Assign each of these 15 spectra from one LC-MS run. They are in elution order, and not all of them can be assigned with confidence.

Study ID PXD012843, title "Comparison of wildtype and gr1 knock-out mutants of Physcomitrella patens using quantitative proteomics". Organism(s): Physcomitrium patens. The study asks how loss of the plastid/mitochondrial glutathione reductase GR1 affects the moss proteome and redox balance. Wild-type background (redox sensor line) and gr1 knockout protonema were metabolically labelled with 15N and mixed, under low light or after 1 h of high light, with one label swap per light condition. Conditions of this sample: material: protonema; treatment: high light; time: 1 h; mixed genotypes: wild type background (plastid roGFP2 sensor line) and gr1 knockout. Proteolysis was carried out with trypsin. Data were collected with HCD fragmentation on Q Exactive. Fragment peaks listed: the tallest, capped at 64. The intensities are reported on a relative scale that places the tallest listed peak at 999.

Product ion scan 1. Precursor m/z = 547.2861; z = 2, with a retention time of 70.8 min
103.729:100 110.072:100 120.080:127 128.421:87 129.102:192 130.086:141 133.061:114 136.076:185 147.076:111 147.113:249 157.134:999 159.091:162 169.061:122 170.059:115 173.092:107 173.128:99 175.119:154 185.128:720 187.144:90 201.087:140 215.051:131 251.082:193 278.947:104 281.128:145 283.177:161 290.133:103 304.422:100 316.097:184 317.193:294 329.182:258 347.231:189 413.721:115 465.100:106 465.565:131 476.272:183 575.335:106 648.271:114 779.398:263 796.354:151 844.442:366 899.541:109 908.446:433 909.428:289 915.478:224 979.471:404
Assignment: IAEGM[+15.9949]VESLK at M+1
Probability: 0.99
Could also be: none
Calculated monoisotopic mass: 1091.5533 Da
Source protein: Uncharacterized protein (LOC112293626, A0A2K1J972)
Location: 63-72
Precursor neutral mass: 1092.558 Da (M+1 peak)
Marked peaks:
y1 147.11
y3 347.23
y4 476.27
y5 575.34
y7 779.40
y8 908.45
y9 979.47
b2 185.13
y1-18 129.10
y1-17 130.09
y8-64 844.44
y9-64 915.48
a2 157.13
int. AE-28 173.09
int. AE 201.09

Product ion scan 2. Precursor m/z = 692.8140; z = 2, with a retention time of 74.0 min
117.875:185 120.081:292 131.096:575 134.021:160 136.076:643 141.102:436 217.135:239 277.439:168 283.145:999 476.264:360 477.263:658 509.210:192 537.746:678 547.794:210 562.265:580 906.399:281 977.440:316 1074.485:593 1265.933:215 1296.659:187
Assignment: FYPANETPGC[+57.0215]TK
Probability: 0.90
Could also be: none
Calculated monoisotopic mass: 1383.6129 Da
Mass error: +0.4 ppm
Source protein: thioredoxin-dependent peroxiredoxin (LOC112277170, A0A2K1IDG0)
Location: 106-117
Precursor neutral mass: 1383.613 Da
Marked peaks:
y5 562.27
y8 906.40
y10 1074.49
y10(2+) 537.75
b9 977.44
a2 283.15
Imm-F 120.08
Imm-Y 136.08

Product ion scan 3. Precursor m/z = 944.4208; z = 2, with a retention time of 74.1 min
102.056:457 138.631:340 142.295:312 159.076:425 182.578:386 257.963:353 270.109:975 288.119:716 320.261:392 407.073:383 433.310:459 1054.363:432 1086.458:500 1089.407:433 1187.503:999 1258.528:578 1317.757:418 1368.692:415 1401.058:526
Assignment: ASELNNATNDSETYTEK at M+1
Probability: 0.90
Could also be: none
Calculated monoisotopic mass: 1885.8177 Da
Source protein: Uncharacterized protein (LOC112275912, A0A2K1IJ93)
Location: 279-295
Precursor neutral mass: 1886.827 Da (M+1 peak)
Marked peaks:
y9 1086.46
y10 1187.50
y11 1258.53
b2 159.08
b3 288.12
b3-18 270.11
Imm-E 102.06

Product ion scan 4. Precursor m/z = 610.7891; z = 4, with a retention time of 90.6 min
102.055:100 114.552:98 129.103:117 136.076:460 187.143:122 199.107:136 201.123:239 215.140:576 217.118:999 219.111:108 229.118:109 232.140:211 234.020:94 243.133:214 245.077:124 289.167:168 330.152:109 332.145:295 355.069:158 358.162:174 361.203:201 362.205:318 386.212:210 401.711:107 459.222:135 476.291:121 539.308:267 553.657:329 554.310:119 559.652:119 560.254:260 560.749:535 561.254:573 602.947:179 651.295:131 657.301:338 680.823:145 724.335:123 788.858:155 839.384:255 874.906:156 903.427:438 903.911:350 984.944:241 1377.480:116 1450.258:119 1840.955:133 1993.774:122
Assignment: LEDLYGATESGKEEDRVDAEGR at M+1
Probability: 0.99
Could also be: none
Calculated monoisotopic mass: 2438.1197 Da
Source protein: Uncharacterized protein (LOC112291540, A0A7I4ASE8)
Location: 660-681
Precursor neutral mass: 2439.127 Da (M+1 peak)
Marked peaks:
y2 232.14
y7(2+) 401.71
y8(2+) 459.22
y12(2+) 680.82
y13(2+) 724.34
y14(2+) 788.86
y15(2+) 839.38
y16(2+) 874.91
y17(2+) 903.43
y18(2+) 984.94
b2 243.13
b3 358.16
a2 215.14
Imm-E 102.06
Imm-Y 136.08

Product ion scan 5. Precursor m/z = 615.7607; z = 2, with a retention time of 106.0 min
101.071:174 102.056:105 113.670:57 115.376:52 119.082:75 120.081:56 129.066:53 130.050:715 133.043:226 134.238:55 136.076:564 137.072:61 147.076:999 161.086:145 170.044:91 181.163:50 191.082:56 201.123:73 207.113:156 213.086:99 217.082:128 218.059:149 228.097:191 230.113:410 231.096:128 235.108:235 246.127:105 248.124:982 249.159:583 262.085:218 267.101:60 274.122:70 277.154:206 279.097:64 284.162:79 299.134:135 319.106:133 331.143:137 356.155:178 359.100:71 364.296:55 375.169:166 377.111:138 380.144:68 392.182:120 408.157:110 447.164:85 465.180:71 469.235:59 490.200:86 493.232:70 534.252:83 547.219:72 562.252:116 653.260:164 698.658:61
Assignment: IYDTC[+57.0215]IGC[+57.0215]TQ
Probability: 0.99
Could also be: none
Calculated monoisotopic mass: 1229.5057 Da
Mass error: +1.0 ppm
Source protein: Photosystem I iron-sulfur center (psaC, Q6YXQ2)
Location: 7-16
Precursor neutral mass: 1229.507 Da
Marked peaks:
y1 147.08
y2 248.12
y3 408.16
y4 465.18
b2 277.15
b3 392.18
b4 493.23
b5 653.26
y1-18 129.07
y1-17 130.05
y2-18 230.11
y2-17 231.10
y4-18 447.16
a2 249.16
int. DT 217.08
int. GC[+57.0215] 218.06
int. C[+57.0215]I-28 246.13
int. TC[+57.0215] 262.09
int. C[+57.0215]I 274.12
int. YD 279.10
int. GC[+57.0215]T 319.11
int. C[+57.0215]IG 331.14
int. DTC[+57.0215]-18 359.10
int. TC[+57.0215]I 375.17
int. DTC[+57.0215] 377.11
int. YDT 380.14
int. DTC[+57.0215]I 490.20
Imm-Q 101.07
Imm-C(cam) 133.04
Imm-Y 136.08

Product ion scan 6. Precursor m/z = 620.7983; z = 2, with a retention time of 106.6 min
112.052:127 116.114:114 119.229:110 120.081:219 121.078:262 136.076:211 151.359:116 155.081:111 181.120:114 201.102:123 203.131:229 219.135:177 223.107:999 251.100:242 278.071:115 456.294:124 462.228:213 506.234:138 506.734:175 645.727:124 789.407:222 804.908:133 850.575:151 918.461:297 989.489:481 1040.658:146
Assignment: SYAEDVLETGR at M+1
Probability: 0.85
Could also be: anything else [0.15]
Calculated monoisotopic mass: 1238.5779 Da
Source protein: L-2-hydroxyglutarate dehydrogenase, mitochondrial (LOC112277564, A0A2K1IEC6)
Location: 212-222
Precursor neutral mass: 1239.582 Da (M+1 peak)
Marked peaks:
y4 462.23
y7 789.41
y8 918.46
y9 989.49
b2 251.10
a2 223.11
Imm-Y 136.08

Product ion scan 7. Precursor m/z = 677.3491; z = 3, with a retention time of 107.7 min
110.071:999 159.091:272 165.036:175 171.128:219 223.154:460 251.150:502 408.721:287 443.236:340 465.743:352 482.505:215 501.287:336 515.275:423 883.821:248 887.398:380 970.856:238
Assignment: HIIVTHDGGVIWEEGPNR at M+1
Probability: 0.90
Could also be: none
Calculated monoisotopic mass: 2028.0177 Da
Source protein: CBM20 domain-containing protein (LOC112295256, A0A2K1J155)
Location: 114-131
Precursor neutral mass: 2029.025 Da (M+1 peak)
Marked peaks:
y4 443.24
y7 887.40
b2 251.15
b7(2+) 408.72
b9(2+) 465.74
b10(2+) 515.28
a2 223.15
Imm-H 110.07
Imm-W 159.09

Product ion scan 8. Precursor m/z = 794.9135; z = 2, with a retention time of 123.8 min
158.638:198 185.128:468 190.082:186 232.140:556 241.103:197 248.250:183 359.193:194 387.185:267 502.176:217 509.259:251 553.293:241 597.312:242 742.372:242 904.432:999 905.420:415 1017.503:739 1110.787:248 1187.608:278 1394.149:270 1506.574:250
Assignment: IASEGLIGSYIHDGR at M+1
Probability: 0.90
Could also be: none
Calculated monoisotopic mass: 1586.8053 Da
Precursor neutral mass: 1587.812 Da (M+1 peak)
Marked peaks:
y2 232.14
y5 597.31
y8 904.43
y9 1017.50
y9(2+) 509.26
y11 1187.61
b2 185.13
y6-18 742.37
b6-18 553.29
int. SEGL 387.19

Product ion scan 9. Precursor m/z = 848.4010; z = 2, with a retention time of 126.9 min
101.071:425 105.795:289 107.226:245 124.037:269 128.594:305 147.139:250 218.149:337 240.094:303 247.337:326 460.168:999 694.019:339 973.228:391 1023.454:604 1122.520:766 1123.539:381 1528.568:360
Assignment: SDQEIVDATM[+15.9949]EELAK at M+1
Probability: 0.80
Could also be: anything else [0.20]
Precursor neutral mass: 1694.787 Da (M+1 peak)
Marked peaks:
y2 218.15
y9 1023.45
y10 1122.52
b4 460.17
Imm-Q 101.07

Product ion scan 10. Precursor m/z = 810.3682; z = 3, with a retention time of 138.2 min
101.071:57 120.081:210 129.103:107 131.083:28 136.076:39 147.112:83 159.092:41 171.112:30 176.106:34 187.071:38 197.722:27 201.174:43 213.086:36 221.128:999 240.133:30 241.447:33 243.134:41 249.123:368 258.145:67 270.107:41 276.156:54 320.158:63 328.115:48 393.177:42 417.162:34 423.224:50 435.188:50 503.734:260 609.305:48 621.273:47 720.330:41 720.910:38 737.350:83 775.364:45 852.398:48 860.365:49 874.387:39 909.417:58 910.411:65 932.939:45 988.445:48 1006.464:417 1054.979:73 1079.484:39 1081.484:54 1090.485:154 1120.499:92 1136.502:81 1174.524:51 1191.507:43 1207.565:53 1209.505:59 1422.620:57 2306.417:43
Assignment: TFADETVDKDSVNPGDQWFEK at M+1
Probability: 0.99
Could also be: none
Calculated monoisotopic mass: 2427.0866 Da
Precursor neutral mass: 2428.083 Da (M+1 peak)
Marked peaks:
y1 147.11
y2 276.16
y3 423.22
y4 609.31
y5 737.35
y6 852.40
y7 909.42
y8 1006.46
y8(2+) 503.73
y9 1120.50
y13(2+) 775.36
y16(2+) 932.94
y18(2+) 1054.98
y19(2+) 1090.49
b2 249.12
b3 320.16
b4 435.19
b11 1209.51
b13 1422.62
b17(2+) 910.41
y1-18 129.10
y2-18 258.15
y5-17 720.33
y8-18 988.45
y19-18(2+) 1081.48
b11-18 1191.51
a2 221.13
int. AD 187.07
int. PGD 270.11
int. ADET 417.16
Imm-Q 101.07
Imm-F 120.08
Imm-W 159.09

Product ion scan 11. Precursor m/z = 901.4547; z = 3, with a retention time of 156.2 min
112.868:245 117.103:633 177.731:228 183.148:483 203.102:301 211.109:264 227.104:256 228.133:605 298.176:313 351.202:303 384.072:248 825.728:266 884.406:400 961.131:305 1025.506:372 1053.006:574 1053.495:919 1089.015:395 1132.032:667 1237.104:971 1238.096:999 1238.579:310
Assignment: VQPISAPQLSLDEIRDC[+57.0215]TDNFGPK at M+2
Probability: 0.60
Could also be: anything else [0.40]
Precursor neutral mass: 2701.342 Da (M+2 peak)
Marked peaks:
y18(2+) 1053.01
y20(2+) 1132.03
y22(2+) 1237.10
b2 228.13
b2-17 211.11
int. PIS 298.18

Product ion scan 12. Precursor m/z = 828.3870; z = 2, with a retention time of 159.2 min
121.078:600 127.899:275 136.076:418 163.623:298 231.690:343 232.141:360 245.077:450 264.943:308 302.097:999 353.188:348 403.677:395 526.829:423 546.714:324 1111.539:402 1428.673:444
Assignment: DEGLELYEDM[+15.9949]VLGR at M+1
Probability: 0.70
Could also be: anything else [0.30]
Precursor neutral mass: 1654.759 Da (M+1 peak)
Marked peaks:
y2 232.14
y9 1111.54
b2 245.08
b3 302.10
Imm-Y 136.08

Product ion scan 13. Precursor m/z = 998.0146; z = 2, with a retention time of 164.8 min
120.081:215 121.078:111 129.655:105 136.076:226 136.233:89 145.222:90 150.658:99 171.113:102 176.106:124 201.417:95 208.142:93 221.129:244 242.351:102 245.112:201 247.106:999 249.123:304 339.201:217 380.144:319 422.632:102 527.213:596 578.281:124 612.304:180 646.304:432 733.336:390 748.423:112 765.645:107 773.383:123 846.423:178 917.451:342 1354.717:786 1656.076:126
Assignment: FTYDIPLQVAISPEGESK at M+1
Probability: 0.90
Could also be: none
Calculated monoisotopic mass: 1993.0044 Da
Source protein: Fumarylacetoacetase (LOC112280837, A0A7I4DWH1)
Location: 300-317
Precursor neutral mass: 1994.015 Da (M+1 peak)
Marked peaks:
y6 646.30
y7 733.34
y8 846.42
y9 917.45
y13 1354.72
b2 249.12
b4 527.21
a2 221.13
int. VA 171.11
int. PLQ 339.20
int. TYD 380.14
Imm-F 120.08
Imm-Y 136.08

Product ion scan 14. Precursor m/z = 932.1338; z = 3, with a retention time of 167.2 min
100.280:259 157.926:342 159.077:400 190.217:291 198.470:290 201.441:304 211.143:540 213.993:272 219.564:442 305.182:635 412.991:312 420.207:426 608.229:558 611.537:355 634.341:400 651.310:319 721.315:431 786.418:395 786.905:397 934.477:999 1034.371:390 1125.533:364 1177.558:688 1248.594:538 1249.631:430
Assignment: SAGGDGYISVEVSPLLANETQATIDSAK at M+1
Probability: 0.90
Could also be: none
Calculated monoisotopic mass: 2792.3716 Da
Source protein: Uncharacterized protein (LOC112277892, A9T3H9)
Location: 170-197
Precursor neutral mass: 2793.380 Da (M+1 peak)
Marked peaks:
y3 305.18
y4 420.21
y6 634.34
y9 934.48
y11 1177.56
y12 1248.59
y15(2+) 786.42
b2 159.08
b7 608.23
b8 721.32
int. PL 211.14

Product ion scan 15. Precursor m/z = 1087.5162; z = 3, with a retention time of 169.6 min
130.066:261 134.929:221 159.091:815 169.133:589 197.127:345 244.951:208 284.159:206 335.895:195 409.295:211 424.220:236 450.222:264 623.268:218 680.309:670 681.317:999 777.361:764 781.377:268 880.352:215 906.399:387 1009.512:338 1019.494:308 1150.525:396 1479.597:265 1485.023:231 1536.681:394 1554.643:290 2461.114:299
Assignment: LMDYGYHAPTMSWPVSGTLMIEPTESESK at M+3
Probability: 0.90
Could also be: none
Calculated monoisotopic mass: 3256.4767 Da
Precursor neutral mass: 3259.527 Da (M+3 peak)
Marked peaks:
y4 450.22
y6 680.31
y7 777.36
y8 906.40
y9 1019.49
y10 1150.53
b7 880.35
int. PVS 284.16
Imm-W 159.09
y6 M+1 681.32